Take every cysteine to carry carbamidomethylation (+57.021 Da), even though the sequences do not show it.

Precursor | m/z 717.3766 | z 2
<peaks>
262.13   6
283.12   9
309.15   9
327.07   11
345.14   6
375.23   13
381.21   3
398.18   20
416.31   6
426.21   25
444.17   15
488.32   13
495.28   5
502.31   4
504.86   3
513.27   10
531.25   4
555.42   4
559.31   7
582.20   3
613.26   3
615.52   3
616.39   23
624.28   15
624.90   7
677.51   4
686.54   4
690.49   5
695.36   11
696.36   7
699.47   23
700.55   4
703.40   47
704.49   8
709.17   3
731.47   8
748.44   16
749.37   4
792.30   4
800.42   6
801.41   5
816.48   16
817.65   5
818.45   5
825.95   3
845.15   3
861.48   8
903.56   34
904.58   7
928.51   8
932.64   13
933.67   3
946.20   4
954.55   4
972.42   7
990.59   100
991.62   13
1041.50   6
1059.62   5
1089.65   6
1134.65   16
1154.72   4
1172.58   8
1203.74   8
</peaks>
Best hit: ETNVSSLSGALLDK
P(correct): 0.99
Competing matches: none
Modified residues: none; Calculated monoisotopic mass: 1432.7409 Da; Precursor mass error: -1.6 ppm; Backbone bonds with an ion: 11 of 13; Protein's organism: Trypanosoma brucei; Residues whose order the peaks leave open: E1-T2, D13-K14
Ion assignments:
990.59 y10
703.40 y7
903.56 y9
426.21 b4-H2O
616.39 y6
816.48 y8
444.17 b4
488.32 y4
375.23 y3
991.62 y10 iso1
327.07 b3-H2O
513.27 b5-H2O
731.47 b7
1172.58 b12
1203.74 y12
704.49 y7 iso1
928.51 b10-H2O
559.31 y5
904.58 y9 iso1
1041.50 b11-H2O
416.31 a4
800.42 b8-H2O
345.14 b3
1089.65 y11
262.13 y2
818.45 b8
1059.62 b11
817.65 y8 iso1
531.25 b5
1154.72 b12-H2O

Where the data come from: Sample: Trypanosoma brucei brucei TREU927. The sample: strain: TREU927; material: affinity-purified mitoribosomal small subunit assembly intermediate. The proteins were cleaved with trypsin. MS used: LTQ Orbitrap Elite. Fragment m/z values are accurate only to about 0.5.